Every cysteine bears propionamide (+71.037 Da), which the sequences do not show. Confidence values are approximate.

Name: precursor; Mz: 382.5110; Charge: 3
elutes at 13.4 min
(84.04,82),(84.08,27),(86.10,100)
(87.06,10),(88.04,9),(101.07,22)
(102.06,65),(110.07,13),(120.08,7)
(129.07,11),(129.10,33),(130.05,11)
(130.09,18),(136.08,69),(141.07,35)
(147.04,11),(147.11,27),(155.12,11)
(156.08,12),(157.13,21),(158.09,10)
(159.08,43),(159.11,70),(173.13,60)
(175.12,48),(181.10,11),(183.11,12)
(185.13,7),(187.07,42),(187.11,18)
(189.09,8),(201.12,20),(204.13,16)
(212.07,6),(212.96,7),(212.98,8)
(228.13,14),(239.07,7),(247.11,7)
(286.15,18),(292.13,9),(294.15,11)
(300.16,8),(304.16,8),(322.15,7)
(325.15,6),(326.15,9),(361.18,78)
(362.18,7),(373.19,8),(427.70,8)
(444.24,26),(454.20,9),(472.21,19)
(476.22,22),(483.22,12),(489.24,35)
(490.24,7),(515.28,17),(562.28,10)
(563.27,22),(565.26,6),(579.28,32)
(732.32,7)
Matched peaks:
175.12  y1 +R
304.16  y2 +E
361.18  y3 +G
181.10  y3^2+
489.24  y4 +Q
732.32  y6 +NE
187.07  b2 +GE
300.16  b3 +L
158.09  y1-17
286.15  y2-18
472.21  y4-17
159.08  a2
84.04  imm. E-18
86.10  imm. L/I
87.06  imm. N
101.07  imm. Q
102.06  imm. E
Sequence: GELNNEQGER - high, 99%
Precursor mass error: +0.3 ppm | Share of listed intensity explained: 43% | Bond coverage: 7 of 9 | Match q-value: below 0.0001 | Observed mass: 1144.511 Da | Residues whose order the peaks leave open: G1-E2, N5-E6

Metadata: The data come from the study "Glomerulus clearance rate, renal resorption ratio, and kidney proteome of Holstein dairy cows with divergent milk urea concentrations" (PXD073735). Sample from Bos taurus. Sample details: strain: German Holstein; material: kidney cortex and medulla; medium: total mixed ration, 15% crude protein. The proteins were cleaved with trypsin. The peptides were measured on Q Exactive HF.